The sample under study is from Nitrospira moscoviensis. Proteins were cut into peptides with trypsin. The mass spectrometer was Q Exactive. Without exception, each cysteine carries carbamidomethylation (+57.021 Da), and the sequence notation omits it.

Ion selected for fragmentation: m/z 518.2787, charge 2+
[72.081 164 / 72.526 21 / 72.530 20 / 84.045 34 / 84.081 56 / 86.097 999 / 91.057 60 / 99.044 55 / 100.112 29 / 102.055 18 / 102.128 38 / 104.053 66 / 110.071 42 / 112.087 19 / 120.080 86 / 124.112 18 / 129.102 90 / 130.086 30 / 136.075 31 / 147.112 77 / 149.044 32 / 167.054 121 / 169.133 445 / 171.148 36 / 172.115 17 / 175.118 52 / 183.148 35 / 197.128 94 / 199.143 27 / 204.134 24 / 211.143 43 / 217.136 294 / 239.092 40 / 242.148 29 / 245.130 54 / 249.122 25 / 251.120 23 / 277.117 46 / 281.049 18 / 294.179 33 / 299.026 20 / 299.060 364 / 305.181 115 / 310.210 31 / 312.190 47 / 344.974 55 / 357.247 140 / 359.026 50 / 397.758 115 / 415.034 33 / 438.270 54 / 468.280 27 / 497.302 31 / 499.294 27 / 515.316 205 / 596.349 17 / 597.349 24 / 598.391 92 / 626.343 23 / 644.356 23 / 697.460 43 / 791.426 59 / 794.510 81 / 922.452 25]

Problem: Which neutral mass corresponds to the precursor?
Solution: That works out to 1034.543 Da: (m/z − 1.00728) × 2.

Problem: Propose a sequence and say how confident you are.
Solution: {"IMFEPLTGK": "99%"}

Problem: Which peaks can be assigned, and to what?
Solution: E-H2O immonium (84.045), K-NH3 immonium (84.081), L/I immonium (86.097), E immonium (102.055), M immonium (104.053), F immonium (120.080), y(1)-H2O (129.102), y(1)-NH3 (130.086), y(1) (147.112), int. PL-CO (183.148), y(2) (204.134), int. PL (211.143), a(2) (217.136), b(2) (245.130), int. FE-CO (249.122), int. FE (277.117), int. PLT-H2O (294.179), y(3) (305.181), int. PLT (312.190), y(5)-H2O (497.302), y(5) (515.316), y(6)-H2O (626.343), y(6) (644.356), y(7) (791.426)